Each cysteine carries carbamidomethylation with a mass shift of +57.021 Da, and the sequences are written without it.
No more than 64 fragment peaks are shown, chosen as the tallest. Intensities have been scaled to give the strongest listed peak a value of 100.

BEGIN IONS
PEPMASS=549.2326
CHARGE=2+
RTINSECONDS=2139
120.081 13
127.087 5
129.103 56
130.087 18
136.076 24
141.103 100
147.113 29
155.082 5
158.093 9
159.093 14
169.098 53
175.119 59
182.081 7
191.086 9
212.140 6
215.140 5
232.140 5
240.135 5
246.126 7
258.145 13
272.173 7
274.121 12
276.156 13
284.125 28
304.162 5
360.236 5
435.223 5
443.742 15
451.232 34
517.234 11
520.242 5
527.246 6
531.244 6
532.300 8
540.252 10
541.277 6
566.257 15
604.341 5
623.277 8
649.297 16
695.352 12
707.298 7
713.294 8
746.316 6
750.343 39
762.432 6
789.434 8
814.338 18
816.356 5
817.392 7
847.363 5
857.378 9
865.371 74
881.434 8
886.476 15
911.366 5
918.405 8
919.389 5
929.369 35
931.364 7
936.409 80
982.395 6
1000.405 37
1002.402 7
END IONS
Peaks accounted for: 120.081 immonium F, 141.103 a2, 158.093 y1-NH3, 169.098 b2, 175.119 y1, 284.125 b3, 304.162 y2, 451.232 y3, 517.234 p-CH4SO(2+), 566.257 y4, 649.297 y5-CH4SO, 713.294 y5, 750.343 y6-CH4SO, 814.338 y6, 865.371 y7-CH4SO, 911.366 y7-H2O, 929.369 y7, 936.409 y8-CH4SO, 982.395 y8-H2O, 1000.405 y8
Peptide candidates:
* PADTM(ox)DFER | 99%
PTMs: oxidation on M5 | Calculated mass: 1096.4495 Da | Precursor mass error: +1.0 ppm | Intensity explained: 60% | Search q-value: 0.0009 | Protein: Tumor suppressor candidate 3 (A0A8R2M0A9) | Location: 140-148 | Species: Bombyx mori | Observed mass: 1096.451 Da | Order not fixed by the main ion series: none

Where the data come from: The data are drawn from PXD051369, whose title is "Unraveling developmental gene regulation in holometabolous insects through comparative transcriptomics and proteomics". The sample originates from Bombyx mori. Recorded for this sample: material: whole animal; time: pupa, day 3 post-pupation; stage: pupa. Protease for the digest: trypsin. Acquisition: HCD on Orbitrap Exploris 480.